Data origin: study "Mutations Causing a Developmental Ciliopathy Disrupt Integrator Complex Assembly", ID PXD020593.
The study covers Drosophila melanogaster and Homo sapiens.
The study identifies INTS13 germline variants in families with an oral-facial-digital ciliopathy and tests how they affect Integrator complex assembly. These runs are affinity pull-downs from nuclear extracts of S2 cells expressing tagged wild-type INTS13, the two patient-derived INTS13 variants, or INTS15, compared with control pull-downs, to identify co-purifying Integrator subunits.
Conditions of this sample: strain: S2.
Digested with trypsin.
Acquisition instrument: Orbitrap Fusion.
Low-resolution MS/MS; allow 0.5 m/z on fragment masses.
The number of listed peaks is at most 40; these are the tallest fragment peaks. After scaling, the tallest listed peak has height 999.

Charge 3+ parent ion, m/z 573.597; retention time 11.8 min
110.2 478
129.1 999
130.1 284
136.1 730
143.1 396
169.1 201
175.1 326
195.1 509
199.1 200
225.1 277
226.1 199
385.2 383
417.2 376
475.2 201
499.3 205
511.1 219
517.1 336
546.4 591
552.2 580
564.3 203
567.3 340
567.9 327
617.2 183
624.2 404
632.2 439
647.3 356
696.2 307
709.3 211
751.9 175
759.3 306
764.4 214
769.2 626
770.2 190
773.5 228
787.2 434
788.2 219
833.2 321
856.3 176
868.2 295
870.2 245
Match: HGTGTGLYVHDM(ox)MQR
Posterior probability: 0.55
Runners-up: HGTGTGLYVHDMM(ox)QR - 0.45
These differ only in where the modification sits.
Source protein: Integrator complex subunit 3 (IntS3, Q7PLS8)
Taxon: Drosophila melanogaster
Peak identities for the leading candidate:
175.1	y1
696.2	y5
833.2	y6
475.2	y12^3
195.1	b2
511.1	b6
624.2	b7
787.2	b8
709.3	b13^2
567.9	precursor-H2O^3
136.1	immonium Y
788.2	b8 iso1